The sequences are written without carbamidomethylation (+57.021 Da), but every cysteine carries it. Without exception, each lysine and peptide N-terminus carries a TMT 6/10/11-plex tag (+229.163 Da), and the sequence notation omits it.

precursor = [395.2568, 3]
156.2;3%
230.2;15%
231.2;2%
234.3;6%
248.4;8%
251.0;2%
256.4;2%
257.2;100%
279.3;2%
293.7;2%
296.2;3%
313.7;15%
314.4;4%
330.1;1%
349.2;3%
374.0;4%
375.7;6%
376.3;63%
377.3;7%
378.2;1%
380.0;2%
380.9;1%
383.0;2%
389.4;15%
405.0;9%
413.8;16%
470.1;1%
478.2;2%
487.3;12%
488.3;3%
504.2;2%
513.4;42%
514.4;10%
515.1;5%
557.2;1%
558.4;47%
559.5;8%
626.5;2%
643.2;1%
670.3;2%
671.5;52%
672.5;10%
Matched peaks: y(2) 2+ 257.2, y(3) 2+ 313.7, y(4) 2+ 349.2, y(1) 376.3, y(1) M+1 377.3, precursor-H2O 3+ 389.4, b(6) 2+ 405.0, b(3) 487.3, b(3) M+1 488.3, y(2) 513.4, y(2) M+1 514.4, b(4) 558.4, b(4) M+1 559.5, b(5) 671.5, b(5) M+1 672.5
Assignment: ASVALHK
Assignment confidence: high
Monoisotopic mass: 1182.7490 Da
Precursor mass error: -0.4 ppm
Cleavages seen: 4 of 6
Termini: one end was not made by the enzyme
Residues whose order the peaks leave open: A1-V3

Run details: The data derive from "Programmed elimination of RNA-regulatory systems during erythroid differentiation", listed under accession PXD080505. The study's record names Homo sapiens and Mus musculus. Conditions of this sample: material: sorted blood reticulocytes; method: TMT multiplexed, SPS-MS3 with FAIMS; fraction: BPRP fraction 12. Proteolysis was carried out with trypsin. The technique used to fragment the peptides was CID. Fragment tolerance: 0.5 m/z.